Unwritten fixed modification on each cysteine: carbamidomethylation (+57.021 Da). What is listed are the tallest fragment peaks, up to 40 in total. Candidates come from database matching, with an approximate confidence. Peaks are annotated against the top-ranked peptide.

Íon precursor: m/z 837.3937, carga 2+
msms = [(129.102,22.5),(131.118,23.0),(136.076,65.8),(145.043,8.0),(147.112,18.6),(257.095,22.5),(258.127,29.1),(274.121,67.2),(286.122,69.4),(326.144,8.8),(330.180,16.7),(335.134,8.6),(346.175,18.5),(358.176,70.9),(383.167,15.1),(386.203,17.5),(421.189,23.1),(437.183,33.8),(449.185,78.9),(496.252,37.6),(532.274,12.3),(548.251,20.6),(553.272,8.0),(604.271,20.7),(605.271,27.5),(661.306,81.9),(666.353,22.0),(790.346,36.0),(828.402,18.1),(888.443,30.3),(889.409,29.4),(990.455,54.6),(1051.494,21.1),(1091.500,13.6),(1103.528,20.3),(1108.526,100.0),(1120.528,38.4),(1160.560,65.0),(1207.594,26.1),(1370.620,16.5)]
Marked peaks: 496.25 is b7-18, 666.35 is b9-18, 828.40 is p-18^2+, 1370.62 is y14-17, 383.17 is b6-18, 326.14 is b5-18, 553.27 is b8-18
Assignment: GAGTGGLGLTVEGPCEAQ 60%

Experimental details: This sample is of Homo sapiens origin. Conditions of this sample: material: colorectal tissue, microdissected cells (FFPE); clinical group: cancer. Frag. method: HCD.